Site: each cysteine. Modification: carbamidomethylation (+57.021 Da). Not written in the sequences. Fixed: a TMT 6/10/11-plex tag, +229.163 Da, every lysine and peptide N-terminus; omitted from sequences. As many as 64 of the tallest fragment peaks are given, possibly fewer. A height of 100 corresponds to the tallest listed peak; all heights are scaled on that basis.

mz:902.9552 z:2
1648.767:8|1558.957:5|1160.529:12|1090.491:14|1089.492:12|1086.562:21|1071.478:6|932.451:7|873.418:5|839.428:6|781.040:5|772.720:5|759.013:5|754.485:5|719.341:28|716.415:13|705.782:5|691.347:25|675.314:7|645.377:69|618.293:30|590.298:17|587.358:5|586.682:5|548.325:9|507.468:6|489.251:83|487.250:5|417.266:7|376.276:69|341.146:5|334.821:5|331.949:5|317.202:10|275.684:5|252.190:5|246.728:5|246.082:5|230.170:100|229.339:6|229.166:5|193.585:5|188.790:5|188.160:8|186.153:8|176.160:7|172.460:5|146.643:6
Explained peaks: 376.28 y(1), 548.33 y(3), 645.38 y(4), 716.42 y(5), 1086.56 y(9), 317.20 b(1), 489.25 b(3), 618.29 b(4), 719.34 b(5), 873.42 b(7), 1089.49 b(9), 1160.53 b(10), 1071.48 b(9)-H2O, 590.30 a(4), 691.35 a(5), 341.15 int. APGD, 230.17 tag ion, 1090.49 b(9) 13C
Match: SGDETPGSEAPGDK
Chance of being right: 99%
Modifications: only the fixed ones
Chemical formula: C69[13C]8H123N17[15N]2O30
Monoisotopic mass: 1803.8892 Da
Mass error: +3.7 ppm
Intensity explained: 76%
Cleavages seen: 9 of 13

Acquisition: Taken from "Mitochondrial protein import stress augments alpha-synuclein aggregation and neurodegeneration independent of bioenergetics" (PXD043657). Source species: Mus musculus. The sample: material: spinal cord, Triton X-100 insoluble fraction; extract: 0.5% Triton X-100 insoluble fraction. The protein sample was treated with trypsin for digestion. MS instrument: Orbitrap Fusion Lumos.